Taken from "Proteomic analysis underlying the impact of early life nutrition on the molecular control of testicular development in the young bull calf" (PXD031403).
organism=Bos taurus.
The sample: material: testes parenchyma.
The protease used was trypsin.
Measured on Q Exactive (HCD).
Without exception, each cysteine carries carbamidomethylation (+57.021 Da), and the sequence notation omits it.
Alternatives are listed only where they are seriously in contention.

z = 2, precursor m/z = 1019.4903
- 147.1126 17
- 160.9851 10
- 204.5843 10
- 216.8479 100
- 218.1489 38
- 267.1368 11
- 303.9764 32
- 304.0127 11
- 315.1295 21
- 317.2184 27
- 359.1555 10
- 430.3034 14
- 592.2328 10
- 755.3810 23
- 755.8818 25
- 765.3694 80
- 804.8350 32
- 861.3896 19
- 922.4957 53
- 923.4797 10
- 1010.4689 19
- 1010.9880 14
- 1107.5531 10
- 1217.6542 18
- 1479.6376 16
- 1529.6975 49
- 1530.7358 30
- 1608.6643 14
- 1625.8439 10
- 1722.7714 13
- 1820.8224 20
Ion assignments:
- 147.1126: y1 +K
- 218.1489: y2 +A
- 317.2184: y3 +V
- 430.3034: y4 +I
- 1217.6542: y11
- 755.3810: y13^2 +YE
- 315.1295: b3 +GQE
- 1479.6376: b13
- 1608.6643: b14 +E
- 804.8350: b14^2
- 861.3896: b15^2 +I
- 1820.8224: b16 +V
- 1010.4689: prec-H2O^2
- 1010.9880: prec-NH3^2
- 359.1555: int TQE
- 755.8818: y13^2 isotope
First choice: GQEVDYEGSRTQEEIVAK
How sure: 90%
Theoretical neutral mass: 2036.9651 Da; Precursor error: +0.5 ppm; Backbone bonds with an ion: 8 of 17; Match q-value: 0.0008; Species: Bos taurus; Neutral mass: 2036.966 Da; Order not shown by the fragments: G1-E3, V4-D5, Y6-E7, G8-E13